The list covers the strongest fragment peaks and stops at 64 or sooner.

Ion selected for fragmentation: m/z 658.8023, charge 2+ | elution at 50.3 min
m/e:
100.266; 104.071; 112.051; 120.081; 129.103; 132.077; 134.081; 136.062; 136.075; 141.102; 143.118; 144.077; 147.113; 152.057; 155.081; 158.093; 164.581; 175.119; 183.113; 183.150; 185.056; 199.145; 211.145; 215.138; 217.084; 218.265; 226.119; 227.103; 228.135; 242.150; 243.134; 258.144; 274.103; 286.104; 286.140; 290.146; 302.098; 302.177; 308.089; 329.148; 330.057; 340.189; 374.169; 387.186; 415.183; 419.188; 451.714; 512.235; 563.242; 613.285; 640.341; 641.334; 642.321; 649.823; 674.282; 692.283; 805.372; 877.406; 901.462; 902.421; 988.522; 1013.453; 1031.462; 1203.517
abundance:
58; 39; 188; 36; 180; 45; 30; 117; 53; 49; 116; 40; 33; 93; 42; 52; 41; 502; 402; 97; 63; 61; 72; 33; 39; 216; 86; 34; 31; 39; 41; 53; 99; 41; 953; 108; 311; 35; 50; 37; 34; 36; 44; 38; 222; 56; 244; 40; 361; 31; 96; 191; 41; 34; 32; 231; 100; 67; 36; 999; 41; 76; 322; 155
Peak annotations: [(175.119, "y1 +R"), (290.146, "y2 +D"), (419.188, "y3 +E"), (563.242, "y5 +GS"), (692.283, "y6 +E"), (805.372, "y7 +L"), (902.421, "y8 +P"), (451.714, "y8 2+"), (1031.462, "y9 +E"), (1203.517, "y10 +D(+57.02)"), (286.140, "b2 +ID(+57.02)"), (415.183, "b3 +E"), (512.235, "b4 +P"), (158.093, "y1-NH3"), (1013.453, "y9-H2O"), (258.144, "a2"), (387.186, "a3"), (183.150, "internal-PL-CO"), (211.145, "internal-PL"), (215.138, "internal-LE-CO"), (217.084, "internal-SE"), (227.103, "internal-EP"), (243.134, "internal-LE"), (274.103, "internal-EGS"), (302.098, "internal-D(+57.02)E"), (340.189, "internal-EPL"), (613.285, "internal-PLEGSE")]
Candidates, best first:
1) ID(+57.02)EPLEGSEDR (confidence 0.85)
2) (+57.02)-IDEPLEGSEDR (confidence 0.05)
The fragments leave the site open.
Monoisotopic mass: 1315.5892 Da | Explained intensity: 65% | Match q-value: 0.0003 | Protein match: Heterogeneous nuclear ribonucleoprotein K (HNRNPK, P61978) | Observed mass: 1315.590 Da | Residues whose order the peaks leave open: G7-S8

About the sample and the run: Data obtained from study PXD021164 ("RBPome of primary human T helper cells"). Sample organism: Homo sapiens. The study maps RNA-binding proteins (the RBPome) of primary T helper cells by UV crosslinking followed by oligo-dT RNA interactome capture and orthogonal organic phase separation. This human RNA interactome capture subset compares UV-crosslinked with non-crosslinked CD4+ T cell blasts cultured under TH0 conditions from separate donors, plus one induced regulatory T cell sample. The sample: material: CD4+ T helper cells (TH0 culture); treatment: UV crosslinking; extract: oligo-dT RNA interactome capture eluate, RNase treated. Digestion enzyme: trypsin. Instrument: Q Exactive HF; fragmentation: HCD.